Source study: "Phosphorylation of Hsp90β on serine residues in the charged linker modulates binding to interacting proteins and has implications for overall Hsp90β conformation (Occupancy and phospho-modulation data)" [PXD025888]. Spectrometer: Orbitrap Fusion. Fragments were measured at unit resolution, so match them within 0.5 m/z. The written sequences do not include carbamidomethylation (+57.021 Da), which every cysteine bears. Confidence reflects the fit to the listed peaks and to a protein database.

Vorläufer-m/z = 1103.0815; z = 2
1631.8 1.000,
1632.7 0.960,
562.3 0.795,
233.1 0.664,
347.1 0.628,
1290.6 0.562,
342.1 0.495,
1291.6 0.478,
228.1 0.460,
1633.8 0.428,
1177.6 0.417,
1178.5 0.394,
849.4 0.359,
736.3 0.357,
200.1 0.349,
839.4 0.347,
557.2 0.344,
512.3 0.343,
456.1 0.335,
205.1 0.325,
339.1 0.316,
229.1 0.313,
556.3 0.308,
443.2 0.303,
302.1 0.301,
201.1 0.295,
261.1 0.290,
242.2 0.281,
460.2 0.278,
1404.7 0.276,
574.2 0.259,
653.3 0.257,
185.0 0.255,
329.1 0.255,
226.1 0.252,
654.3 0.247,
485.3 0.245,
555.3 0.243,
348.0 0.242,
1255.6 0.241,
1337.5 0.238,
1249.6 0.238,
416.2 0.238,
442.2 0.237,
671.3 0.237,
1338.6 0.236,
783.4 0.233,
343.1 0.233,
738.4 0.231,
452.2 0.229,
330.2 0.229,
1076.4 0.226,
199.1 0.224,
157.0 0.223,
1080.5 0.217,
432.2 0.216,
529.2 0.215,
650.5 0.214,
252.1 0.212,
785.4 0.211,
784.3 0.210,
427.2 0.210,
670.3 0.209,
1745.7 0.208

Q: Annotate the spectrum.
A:
302.1,y2
562.3,y4
736.3,y6
849.4,y7
1076.4,y9
1177.6,y10
1290.6,y11
1631.8,y14
233.1,b2
347.1,b3
460.2,b4
574.2,b5
671.3,b6
329.1,b3-H2O
442.2,b4-H2O
443.2,b4-NH3
556.3,b5-H2O
557.2,b5-NH3
653.3,b6-H2O
785.4,b7-NH3
205.1,a2
432.2,a4
1291.6,y11 13C
1632.7,y14 13C

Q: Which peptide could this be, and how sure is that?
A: {"TMNLNPMILTNILSSPYFK(+8)": 0.99}

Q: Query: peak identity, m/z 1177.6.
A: What appears at m/z 1177.6 is y10, namely the last 10 residues (TNILSSPYFK), charge 1+.